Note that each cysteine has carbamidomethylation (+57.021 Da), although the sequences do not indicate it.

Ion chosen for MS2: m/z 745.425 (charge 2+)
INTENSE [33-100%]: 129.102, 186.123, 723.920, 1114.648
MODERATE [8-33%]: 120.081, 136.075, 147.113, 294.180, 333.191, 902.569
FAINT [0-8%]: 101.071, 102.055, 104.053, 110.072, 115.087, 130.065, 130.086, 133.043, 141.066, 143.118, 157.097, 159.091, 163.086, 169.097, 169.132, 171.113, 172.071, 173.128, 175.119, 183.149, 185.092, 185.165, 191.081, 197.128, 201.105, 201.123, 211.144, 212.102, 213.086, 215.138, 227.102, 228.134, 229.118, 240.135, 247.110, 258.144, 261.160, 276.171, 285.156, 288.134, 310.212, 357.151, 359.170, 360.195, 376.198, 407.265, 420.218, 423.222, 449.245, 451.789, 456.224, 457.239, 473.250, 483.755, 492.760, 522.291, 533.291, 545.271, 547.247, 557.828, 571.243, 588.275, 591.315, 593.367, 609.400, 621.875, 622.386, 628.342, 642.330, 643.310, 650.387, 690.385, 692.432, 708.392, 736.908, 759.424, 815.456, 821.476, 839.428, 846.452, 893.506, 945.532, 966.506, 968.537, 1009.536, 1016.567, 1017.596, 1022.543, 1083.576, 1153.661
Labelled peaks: y1 +K = 147.11, y2 +F = 294.18, y3 +I = 407.27, y5 +SV = 593.37, y6 +V = 692.43, y8 +PI = 902.57, y8^2+ = 451.79, y9 +D = 1017.60, y10 +P = 1114.65, y10^2+ = 557.83, y11^2+ +K = 621.88, y12^2+ +G = 650.39, b1 +(+43.01)-F = 191.08, b3 +GK = 376.20, b4 +P = 473.25, b5 +D = 588.28, b8^2+ +PIV = 449.25, b9^2+ +S = 492.76, b10 +V = 1083.58, y1-H2O = 129.10, y1-NH3 = 130.09, y2-H2O = 276.17, b3-NH3 = 359.17, b4-NH3 = 456.22, b9-H2O = 966.51, b9-H2O^2+ = 483.76, b10-H2O^2+ = 533.29, a1 = 163.09, precursor-NH3^2+ = 736.91, internal PIV = 310.21, internal PDPI = 423.22, internal PDPIV = 522.29, internal PIVSVI = 609.40, immonium F = 120.08
Putative peptide: (+43.01)-FGKPDPIVSVIFK (confidence 99%)
Modified residues: carbamylation on the N-terminus; Formula: C72H112N16O18; Theoretical neutral mass: 1488.8341 Da; Bond coverage: 11 of 12; Protein match: Myoferlin (MYOF, Q9NZM1); Residues: 17-29; Observed mass: 1488.835 Da; Order not shown by the fragments: P6-I7

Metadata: The sample originates from Homo sapiens. Proteolysis: trypsin. Ions fragmented via HCD.